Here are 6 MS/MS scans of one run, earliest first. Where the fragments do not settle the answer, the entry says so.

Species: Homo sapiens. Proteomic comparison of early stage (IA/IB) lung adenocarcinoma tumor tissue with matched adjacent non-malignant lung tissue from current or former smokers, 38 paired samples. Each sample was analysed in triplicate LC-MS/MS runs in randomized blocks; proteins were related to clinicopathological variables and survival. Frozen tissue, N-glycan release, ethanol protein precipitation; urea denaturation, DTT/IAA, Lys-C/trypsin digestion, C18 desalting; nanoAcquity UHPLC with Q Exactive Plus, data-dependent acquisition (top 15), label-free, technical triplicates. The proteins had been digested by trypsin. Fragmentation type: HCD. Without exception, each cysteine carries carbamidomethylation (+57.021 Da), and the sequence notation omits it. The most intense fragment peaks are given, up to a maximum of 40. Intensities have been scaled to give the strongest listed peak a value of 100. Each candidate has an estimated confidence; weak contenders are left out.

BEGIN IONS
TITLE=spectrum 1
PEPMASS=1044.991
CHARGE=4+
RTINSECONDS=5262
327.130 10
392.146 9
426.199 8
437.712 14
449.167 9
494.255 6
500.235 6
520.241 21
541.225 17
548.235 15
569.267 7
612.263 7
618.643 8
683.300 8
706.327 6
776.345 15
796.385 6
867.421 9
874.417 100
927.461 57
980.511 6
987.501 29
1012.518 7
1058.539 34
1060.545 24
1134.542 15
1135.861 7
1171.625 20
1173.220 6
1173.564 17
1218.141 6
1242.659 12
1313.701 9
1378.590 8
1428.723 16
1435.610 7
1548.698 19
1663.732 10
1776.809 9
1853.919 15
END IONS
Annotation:
mz,ion
569.267,y5+
706.327,y6+ +H
874.417,y8+ +PA
437.712,y8++
987.501,y9+ +L
494.255,y9++
1058.539,y10+ +A
1171.625,y11+ +L
1242.659,y12+ +A
1313.701,y13+ +A
1428.723,y14+ +D
1853.919,y18+
927.461,y18++
618.643,y18+++
1012.518,y20++ +GI
1134.542,y32+++
392.146,b3+ +FED
449.167,b4+ +G
548.235,b5+ +V
776.345,b7+ +LD
520.241,a5+
327.130,PDN internal
426.199,PDNV internal
541.225,PDNVD internal
612.263,PDNVDA internal
Shortlist:
- FEDGVLDPDYPRN[+0.9840]ISDGFDGIPDNVDAALALPAHSYSGR	80%
- FEDGVLDPDYPRNISDGFDGIPDNVDAALALPAHSYSGR at M+1	10%
Species: Homo sapiens; Neutral mass: 4175.935 Da

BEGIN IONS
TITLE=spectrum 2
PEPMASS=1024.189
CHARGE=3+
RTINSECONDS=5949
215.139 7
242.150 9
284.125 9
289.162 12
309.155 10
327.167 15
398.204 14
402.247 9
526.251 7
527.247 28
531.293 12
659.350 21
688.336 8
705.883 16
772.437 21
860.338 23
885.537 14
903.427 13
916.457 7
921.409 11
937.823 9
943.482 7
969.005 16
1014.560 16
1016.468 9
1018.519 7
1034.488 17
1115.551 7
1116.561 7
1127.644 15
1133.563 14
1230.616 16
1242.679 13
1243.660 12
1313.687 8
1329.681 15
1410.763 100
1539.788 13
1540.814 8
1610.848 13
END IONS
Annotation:
mz,ion
289.162,y2+ +NR
402.247,y3+ +L
531.293,y4+ +E
659.350,y5+ +Q
772.437,y6+ +L
1014.560,y8+ +EL
1127.644,y9+ +L
1242.679,y10+ +D
1410.763,y12+ +PA
705.883,y12++
1610.848,y14+ +AE
969.005,y17++ +PTQ
921.409,b8+
1034.488,b9+ +L
1133.563,b10+ +V
1230.616,b11+ +P
1115.551,b10-H2O+
215.139,LT internal
242.150,LQ internal
284.125,PAD internal
309.155,PTQ-H2O internal
327.167,PTQ internal
398.204,PTQA internal
526.251,PADLE internal
527.247,PTQAE internal
1116.561,b10-H2O+ 13C
Shortlist:
- VMSEMLTELVPTQAEPADLELLQELNR at M+1	90%
Matched intensity: 74%; Species: Homo sapiens; Neutral mass: 3069.545 Da (M+1 peak)

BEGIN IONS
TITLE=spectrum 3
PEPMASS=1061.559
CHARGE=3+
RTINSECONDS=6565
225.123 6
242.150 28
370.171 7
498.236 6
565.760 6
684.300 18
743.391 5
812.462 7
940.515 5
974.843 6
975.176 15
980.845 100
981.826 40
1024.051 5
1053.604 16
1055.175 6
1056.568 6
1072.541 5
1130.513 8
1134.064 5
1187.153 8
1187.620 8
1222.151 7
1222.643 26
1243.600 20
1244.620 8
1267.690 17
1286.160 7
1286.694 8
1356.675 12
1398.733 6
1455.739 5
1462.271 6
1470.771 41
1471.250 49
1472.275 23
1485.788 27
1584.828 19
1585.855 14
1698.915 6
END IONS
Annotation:
mz,ion
812.462,y7+
940.515,y8+ +Q
1053.604,y9+ +I
1267.690,y11+ +DV
1398.733,y12+ +M
1485.788,y13+ +S
743.391,y13++
1584.828,y14+ +V
1222.151,y22++
1286.160,y23++ +Q
1470.771,y27++
980.845,y27+++
242.150,b2+ +IQ
1462.271,y27-NH3++
225.123,b2-NH3+
370.171,QPGS internal
1222.643,y22++ 13C
Shortlist:
- IQPGSQQADFLDALIVSMDVIQHETIGKK at M+1	90%
Matched intensity: 54%; Species: Homo sapiens; Neutral mass: 3181.655 Da (M+1 peak)

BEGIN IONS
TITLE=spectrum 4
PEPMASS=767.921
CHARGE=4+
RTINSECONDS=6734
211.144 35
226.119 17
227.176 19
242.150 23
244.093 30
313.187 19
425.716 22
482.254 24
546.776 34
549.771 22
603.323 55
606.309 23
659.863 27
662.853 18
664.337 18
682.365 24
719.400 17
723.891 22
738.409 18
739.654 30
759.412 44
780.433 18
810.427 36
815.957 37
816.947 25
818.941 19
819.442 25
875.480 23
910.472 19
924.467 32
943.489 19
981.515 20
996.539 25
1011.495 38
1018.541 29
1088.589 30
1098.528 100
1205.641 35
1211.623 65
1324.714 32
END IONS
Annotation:
mz,ion
682.365,y5+
810.427,y6+ +Q
924.467,y7+ +N
1011.495,y8+ +S
1098.528,y9+ +S
549.771,y9++
1211.623,y10+ +L
606.309,y10++
1324.714,y11+ +L
662.853,y11++
719.400,y12++ +L
818.941,y14++ +QA
875.480,y15++ +L
996.539,y17++ +EI
211.144,b2+ +IP
482.254,b8++
1205.641,b10+ +LE
603.323,b10++
659.863,b11++ +I
780.433,b13++ +LQ
815.957,b14++ +A
759.412,b7-H2O+
226.119,PQ internal
227.176,IL internal
242.150,LQ internal
313.187,LQA internal
819.442,y14++ 13C
Shortlist:
- IPQVTTHWLEILQALLLSSNQELQHR at M+1	90%
Matched intensity: 73%; Species: Homo sapiens; Neutral mass: 3067.655 Da (M+1 peak)

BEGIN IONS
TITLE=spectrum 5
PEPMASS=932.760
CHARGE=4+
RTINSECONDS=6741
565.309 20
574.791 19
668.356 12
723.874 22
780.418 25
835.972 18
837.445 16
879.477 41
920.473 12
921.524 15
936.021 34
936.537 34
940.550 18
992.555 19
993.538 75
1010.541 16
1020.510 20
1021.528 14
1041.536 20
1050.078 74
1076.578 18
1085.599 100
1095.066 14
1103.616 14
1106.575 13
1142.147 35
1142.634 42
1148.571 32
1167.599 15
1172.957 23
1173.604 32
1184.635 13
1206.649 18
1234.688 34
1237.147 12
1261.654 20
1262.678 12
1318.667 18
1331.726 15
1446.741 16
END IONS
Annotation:
mz,ion
565.309,y9++
835.972,y14++
879.477,y15++ +S
936.021,y16++ +L
1020.510,b10+
1148.571,b11+ +Q
574.791,b11++
1261.654,b12+ +L
1318.667,b13+ +G
1446.741,b14+ +Q
723.874,b14++
780.418,b15++ +L
1142.634,b32+++
1076.578,y19-NH3++
Shortlist:
- LVEAAEAHAQQLGQLALNLSSIILDVNQDRLTQR	90%
Matched intensity: 34%; Species: Homo sapiens; Neutral mass: 3727.011 Da

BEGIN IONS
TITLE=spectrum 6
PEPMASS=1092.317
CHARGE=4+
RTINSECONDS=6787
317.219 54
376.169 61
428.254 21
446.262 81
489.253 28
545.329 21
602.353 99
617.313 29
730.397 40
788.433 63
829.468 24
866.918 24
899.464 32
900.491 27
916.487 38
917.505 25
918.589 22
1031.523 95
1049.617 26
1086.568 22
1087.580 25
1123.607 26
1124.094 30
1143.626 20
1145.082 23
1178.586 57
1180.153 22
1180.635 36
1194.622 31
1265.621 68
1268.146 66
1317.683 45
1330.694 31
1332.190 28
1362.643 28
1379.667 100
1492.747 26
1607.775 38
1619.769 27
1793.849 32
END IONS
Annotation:
mz,ion
317.219,y3+ +LGK
446.262,y4+ +E
545.329,y5+ +V
602.353,y6+ +G
788.433,y7+ +W
916.487,y8+ +Q
1031.523,y9+ +D
1178.586,y10+ +F
1265.621,y11+ +S
1379.667,y12+ +N
1492.747,y13+ +I
1607.775,y14+ +D
1793.849,y15+ +W
428.254,y4-H2O+
899.464,y8-NH3+
1362.643,y12-NH3+
376.169,PFM internal
489.253,PFML internal
617.313,PFMLGA internal
Shortlist:
- LTPFMLGALVAMYEHKIFVQGIIWDINSFDQWGVELGK	90%
Matched intensity: 61%; Species: Homo sapiens; Neutral mass: 4365.239 Da